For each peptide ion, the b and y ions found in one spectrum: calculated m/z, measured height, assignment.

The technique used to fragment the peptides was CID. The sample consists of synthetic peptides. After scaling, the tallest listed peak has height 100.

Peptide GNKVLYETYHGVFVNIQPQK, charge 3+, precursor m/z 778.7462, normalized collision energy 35
275.171:1 (y(2))
300.167:4 (b(3))
307.187:1 (y(5)^2)
338.195:1 (b(6)^2)
364.208:5 (y(6)^2)
372.224:19 (y(3))
399.235:15 (b(4))
453.240:1 (b(8)^2)
487.277:2 (y(8)^2)
500.283:6 (y(4))
512.319:9 (b(5))
536.811:1 (y(9)^2)
565.322:4 (y(10)^2)
603.301:4 (b(10)^2)
613.367:6 (y(5))
631.812:7 (b(11)^2)
633.851:9 (y(11)^2)
675.382:8 (b(6))
681.346:19 (b(12)^2)
715.383:7 (y(12)^2)
727.410:16 (y(6))
754.880:6 (b(13)^2)
804.414:13 (b(14)^2)
804.425:13 (b(7))
826.478:11 (y(7))
830.428:16 (y(14)^2)
861.436:8 (b(15)^2)
905.473:3 (b(8))
911.960:45 (y(15)^2)
917.978:8 (b(16)^2)
968.502:100 (y(16)^2)
973.547:36 (y(8))
982.007:26 (b(17)^2)
1018.036:50 (y(17)^2)
1030.534:4 (b(18)^2)
1068.536:6 (b(9))
1072.615:6 (y(9))
1082.083:10 (y(18)^2)
1094.563:5 (b(19)^2)
1129.636:18 (y(10))
1205.595:1 (b(10))
1262.616:1 (b(11))
1266.695:3 (y(11))
1361.685:1 (b(12))
1429.759:1 (y(12))
1508.753:1 (b(13))
1530.806:1 (y(13))
1607.822:1 (b(14))
1721.865:1 (b(15))
1834.949:1 (b(16))

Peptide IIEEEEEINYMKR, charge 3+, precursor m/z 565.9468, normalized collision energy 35
175.119:1 (y(1))
227.175:4 (b(2))
299.163:1 (y(4)^2)
303.214:1 (y(2))
356.184:1 (y(5)^2)
356.218:1 (b(3))
412.726:1 (y(6)^2)
434.254:1 (y(3))
477.247:1 (y(7)^2)
485.261:1 (b(4))
541.769:1 (y(8)^2)
597.318:1 (y(4))
606.290:2 (y(9)^2)
614.303:1 (b(5))
670.811:4 (y(10)^2)
711.361:1 (y(5))
735.332:100 (y(11)^2)
743.346:1 (b(6))
761.361:1 (b(12)^2)
791.875:11 (y(12)^2)
824.445:1 (y(6))
872.388:1 (b(7))
953.487:1 (y(7))
985.472:1 (b(8))
1082.530:1 (y(8))
1099.515:1 (b(9))
1262.579:1 (b(10))
1340.615:1 (y(10))

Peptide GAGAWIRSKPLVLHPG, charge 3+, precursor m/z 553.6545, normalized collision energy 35
173.092:7 (y(2))
186.087:1 (b(3))
212.121:1 (y(4)^2)
257.124:2 (b(4))
261.655:1 (y(5)^2)
310.151:1 (y(3))
318.197:1 (y(6)^2)
366.724:15 (y(7)^2)
400.214:2 (b(8)^2)
423.235:1 (y(4))
430.771:1 (y(8)^2)
443.204:4 (b(5))
464.262:4 (b(9)^2)
474.287:1 (y(9)^2)
512.788:2 (b(10)^2)
522.303:6 (y(5))
608.880:4 (y(11)^2)
618.864:1 (b(12)^2)
635.388:3 (y(6))
675.406:4 (b(13)^2)
701.919:17 (y(12)^2)
712.389:3 (b(7))
732.440:23 (y(7))
737.438:3 (y(13)^2)
743.936:100 (b(14)^2)
765.949:18 (y(14)^2)
792.462:1 (b(15)^2)
799.421:4 (b(8))
801.467:1 (y(15)^2)
860.535:1 (y(8))
927.516:8 (b(9))
947.567:1 (y(9))
1024.569:1 (b(10))
1137.653:1 (b(11))
1236.721:1 (b(12))
1349.805:1 (b(13))